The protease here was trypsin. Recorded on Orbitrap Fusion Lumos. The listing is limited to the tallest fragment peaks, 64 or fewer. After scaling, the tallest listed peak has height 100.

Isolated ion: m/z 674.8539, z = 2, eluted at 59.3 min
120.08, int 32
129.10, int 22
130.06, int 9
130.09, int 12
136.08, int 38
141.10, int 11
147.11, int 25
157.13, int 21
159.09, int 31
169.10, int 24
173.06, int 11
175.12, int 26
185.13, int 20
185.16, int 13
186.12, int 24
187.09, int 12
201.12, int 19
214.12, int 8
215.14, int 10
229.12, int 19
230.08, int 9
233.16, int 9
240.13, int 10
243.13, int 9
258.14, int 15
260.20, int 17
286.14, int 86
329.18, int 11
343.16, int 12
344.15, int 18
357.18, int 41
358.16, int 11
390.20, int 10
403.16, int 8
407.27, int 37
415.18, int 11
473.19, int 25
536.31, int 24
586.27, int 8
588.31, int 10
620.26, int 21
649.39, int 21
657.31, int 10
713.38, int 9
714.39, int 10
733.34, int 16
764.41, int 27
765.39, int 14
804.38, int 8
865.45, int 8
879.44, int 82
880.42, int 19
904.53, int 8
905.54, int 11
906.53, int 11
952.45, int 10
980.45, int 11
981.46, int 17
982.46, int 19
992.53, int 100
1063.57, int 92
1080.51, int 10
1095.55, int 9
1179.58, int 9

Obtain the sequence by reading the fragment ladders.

The precursor's neutral mass is 1347.693 Da, given m/z 674.8539 and charge 2+.

From a start of water plus a proton (19.018), the y ions read from the C-terminal end:
y1 147.11: +128.09 = K
y2 260.20: +113.09 = L/I
y3 407.27: +147.07 = F
y4 536.31: +129.04 = E
y5 649.39: +113.08 = L/I
y7 879.44: +230.05 = a mass that would fit D + D
y8 992.53: +113.09 = L/I
y9 1063.57: +71.04 = A
Gap between the last y ion and the whole peptide (MH+): 285.13 = a gap consistent with E + R, or V + W

The b series goes from the N-terminus, and its starting value is a proton (1.007):
b2 173.06: +172.05 = a gap consistent with D + G
b3 286.14: +113.08 = L/I
b4 357.18: +71.04 = A

Together the steps give [172.05 Da]LAL[230.05 Da]LEFLK, with each open stretch written as its mass. Mass does not tell L from I, so L stands for either.

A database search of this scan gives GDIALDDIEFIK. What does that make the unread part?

172.05 = GD (calculated 172.048)
230.05 = DD (calculated 230.054)
Total: 1347.692 Da calculated, 1347.693 Da from the precursor.

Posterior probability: 0.99
Marked peaks: {"y8": 992.53, "y9": 1063.57, "b3": 286.14, "y7": 879.44, "b4": 357.18, "y3": 407.27, "immonium F": 120.08, "y1": 147.11, "int(DDIE)": 473.19, "y4": 536.31, "y1-H2O": 129.10, "int(IA-CO)": 157.13, "y5": 649.39, "int(IA)": 185.13, "int(DI-CO)": 201.12, "int(DI)": 229.12, "y2": 260.20, "a3": 258.14, "y1-NH3": 130.09, "b2": 173.06, "a4": 329.18, "int(ALDD)": 415.18, "int(DIE)": 358.16, "int(IE-CO)": 215.14, "int(IEF)": 390.20, "int(IE)": 243.13}